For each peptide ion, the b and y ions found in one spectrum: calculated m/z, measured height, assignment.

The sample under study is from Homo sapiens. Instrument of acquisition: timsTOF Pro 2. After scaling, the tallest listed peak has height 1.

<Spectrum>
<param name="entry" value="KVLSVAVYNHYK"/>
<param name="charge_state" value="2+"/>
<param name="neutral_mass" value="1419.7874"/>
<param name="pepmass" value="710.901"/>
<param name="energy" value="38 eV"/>
<peak_mz>310.176 341.255 428.287 447.235 527.355 561.278 598.392 697.461 724.341 823.410 860.524 894.447 974.567 993.515 1080.547 1111.626 1193.631</peak_mz>
<intensity>0.790 1.000 0.478 0.205 0.278 0.371 0.371 0.278 0.517 0.775 0.375 0.507 0.542 0.532 0.385 0.371 0.620</intensity>
<ann>"y2+" "b3+" "b4+" "y3+" "b5+" "y4+" "b6+" "b7+" "y5+" "y6+" "b8+" "y7+" "b9+" "y8+" "y9+" "b10+" "y10+"</ann>
</Spectrum>

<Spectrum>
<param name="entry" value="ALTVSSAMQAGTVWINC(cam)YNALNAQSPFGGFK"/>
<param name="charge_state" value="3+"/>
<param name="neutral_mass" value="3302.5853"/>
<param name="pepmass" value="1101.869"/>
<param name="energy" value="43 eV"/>
<peak_mz>385.245 408.224 472.277 555.293 559.309 583.304 618.822 630.346 652.345 739.377 757.375 761.386 837.391 867.436 889.445 894.412 938.473 950.954 960.482 1017.503 1043.994 1052.516 1093.528 1118.551 1144.052 1165.600 1172.563 1208.081 1217.620 1236.637 1272.110 1350.680 1403.699 1416.665 1513.743 1516.783</peak_mz>
<intensity>0.523 0.377 0.417 0.788 0.338 0.755 0.616 0.695 0.801 0.887 0.238 0.437 0.814 0.569 0.464 0.483 0.450 0.616 1.000 0.537 0.762 0.569 0.735 0.377 0.483 0.397 0.768 0.430 0.397 0.338 0.258 0.278 0.311 0.675 0.397 0.252</intensity>
<ann>"b4+" "y4+" "b5+" "y5+" "b6+" "y11++" "y12++" "b7+" "y6+" "y7+" "y14++" "b8+" "y15++" "y8+" "b9+" "y16++" "y9+" "y17++" "b10+" "b11+" "y18++" "y10+" "y19++" "b12+" "y20++" "y11+" "y21++" "y22++" "b13+" "y12+" "y23++" "y13+" "b14+" "y26++" "y14+" "b15+"</ann>
</Spectrum>

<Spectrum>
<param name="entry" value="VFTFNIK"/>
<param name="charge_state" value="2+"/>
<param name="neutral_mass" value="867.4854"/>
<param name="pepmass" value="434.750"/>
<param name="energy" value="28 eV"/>
<peak_mz>247.144 374.240 521.308 609.303 622.356 722.387 769.424</peak_mz>
<intensity>0.287 0.084 0.902 0.497 1.000 0.274 0.334</intensity>
<ann>"b2+" "y3+" "y4+" "b5+" "y5+" "b6+" "y6+"</ann>
</Spectrum>

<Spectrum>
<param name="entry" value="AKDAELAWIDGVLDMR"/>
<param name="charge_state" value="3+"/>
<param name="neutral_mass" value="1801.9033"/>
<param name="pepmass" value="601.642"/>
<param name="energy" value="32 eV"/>
<peak_mz>306.159 314.669 315.166 386.203 421.186 443.227 515.246 534.270 557.282 585.793 628.330 633.339 635.327 690.360 699.367 805.387 885.446 918.471 998.531 1104.551 1113.557 1170.579 1175.588</peak_mz>
<intensity>0.241 0.070 0.249 0.322 0.130 0.345 0.577 0.391 0.336 0.197 0.281 0.110 0.159 0.533 0.669 1.000 0.342 0.287 0.107 0.156 0.252 0.275 0.162</intensity>
<ann>"y2+" "b6++" "b3+" "b4+" "y3+" "b8++" "b5+" "y4+" "b10++" "b11++" "b6+" "y5+" "b12++" "y6+" "b7+" "y7+" "b8+" "y8+" "b9+" "y9+" "b10+" "b11+" "y10+"</ann>
</Spectrum>

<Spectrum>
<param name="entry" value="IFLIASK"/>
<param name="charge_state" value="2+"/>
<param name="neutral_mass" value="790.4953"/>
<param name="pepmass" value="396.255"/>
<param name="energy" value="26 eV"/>
<peak_mz>234.145 261.160 305.182 374.244 418.266 531.350 678.419</peak_mz>
<intensity>0.287 0.255 0.823 0.209 0.192 1.000 0.461</intensity>
<ann>"y2+" "b2+" "y3+" "b3+" "y4+" "y5+" "y6+"</ann>
</Spectrum>

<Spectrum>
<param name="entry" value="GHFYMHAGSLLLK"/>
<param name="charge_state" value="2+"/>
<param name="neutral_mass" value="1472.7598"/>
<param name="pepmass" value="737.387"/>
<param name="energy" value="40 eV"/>
<peak_mz>260.197 342.156 373.281 505.219 636.260 701.456 773.319 838.515 844.356 969.555 988.409 1132.618 1214.578 1279.687</peak_mz>
<intensity>1.000 0.565 0.729 0.688 0.172 0.443 0.402 0.336 0.426 0.418 0.574 0.606 0.402 0.524</intensity>
<ann>"y2+" "b3+" "y3+" "b4+" "b5+" "y7+" "b6+" "y8+" "b7+" "y9+" "b9+" "y10+" "b11+" "y11+"</ann>
</Spectrum>